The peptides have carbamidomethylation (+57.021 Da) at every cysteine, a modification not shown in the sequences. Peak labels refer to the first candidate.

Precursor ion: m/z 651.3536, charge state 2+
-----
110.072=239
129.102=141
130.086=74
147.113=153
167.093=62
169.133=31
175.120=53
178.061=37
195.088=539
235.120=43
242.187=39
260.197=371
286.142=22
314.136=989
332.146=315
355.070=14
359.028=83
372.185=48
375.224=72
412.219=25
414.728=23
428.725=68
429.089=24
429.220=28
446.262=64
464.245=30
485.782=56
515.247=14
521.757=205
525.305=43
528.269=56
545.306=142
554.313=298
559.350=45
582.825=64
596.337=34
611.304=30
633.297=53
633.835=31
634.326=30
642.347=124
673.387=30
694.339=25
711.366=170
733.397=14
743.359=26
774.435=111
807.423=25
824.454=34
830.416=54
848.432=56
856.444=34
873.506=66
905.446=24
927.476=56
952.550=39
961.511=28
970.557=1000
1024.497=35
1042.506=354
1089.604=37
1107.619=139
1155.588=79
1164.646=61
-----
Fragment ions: 147.113 y1, 260.197 y2, 375.224 y3, 446.262 y4, 559.350 y5, 673.387 y6, 774.435 y7, 873.506 y8, 970.557 y9, 485.782 y9++, 1107.619 y10, 554.313 y10++, 1164.646 y11, 582.825 y11++, 195.088 b2, 332.146 b3, 528.269 b5, 743.359 b7, 372.185 b7++, 856.444 b8, 428.725 b8++, 927.476 b9, 464.245 b9++, 1042.506 b10, 521.757 b10++, 1155.588 b11, 129.102 y1-H2O, 130.086 y1-NH3, 242.187 y2-H2O, 952.550 y9-H2O, 1089.604 y10-H2O, 545.306 y10-H2O++, 314.136 b3-H2O, 611.304 b6-H2O, 1024.497 b10-H2O, 167.093 a2, 642.347 prec-H2O++, 235.120 internal HP, 412.219 internal PVTN, 525.305 internal PVTNL, 596.337 internal PVTNLA, 110.072 imm(H)
Top candidate: HGHPVTNLADLK
Estimated probability: 99%
Mods: none
Chemical formula: C57H92N18O17
Theoretical neutral mass: 1300.6888 Da
Error: +3.0 ppm
Intensity explained: 88%
Bond coverage: 11 of 11
Observed mass: 1300.693 Da

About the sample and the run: Species sampled: Homo sapiens. Fragment ions were generated by HCD.